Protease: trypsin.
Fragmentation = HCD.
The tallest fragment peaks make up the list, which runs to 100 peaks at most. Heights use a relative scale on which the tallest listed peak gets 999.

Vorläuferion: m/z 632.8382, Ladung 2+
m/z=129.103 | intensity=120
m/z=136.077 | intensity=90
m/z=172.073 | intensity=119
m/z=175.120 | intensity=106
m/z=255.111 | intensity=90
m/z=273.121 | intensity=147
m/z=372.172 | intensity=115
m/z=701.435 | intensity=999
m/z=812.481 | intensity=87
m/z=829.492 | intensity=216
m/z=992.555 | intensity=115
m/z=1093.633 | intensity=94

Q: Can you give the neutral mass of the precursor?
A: 1263.662 Da, which is the difference m/z − 1.00728 multiplied by 2.

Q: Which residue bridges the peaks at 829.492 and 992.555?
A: The step is 163.063; tyrosine (Y) has residue mass 163.063 and matches it.

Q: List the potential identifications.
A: GNTYQPSTLKR, 99%

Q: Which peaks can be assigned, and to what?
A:
immonium Y	136.077
b2	172.073
y1	175.120
b3-H2O	255.111
b3	273.121
y6	701.435
y7	829.492
y8	992.555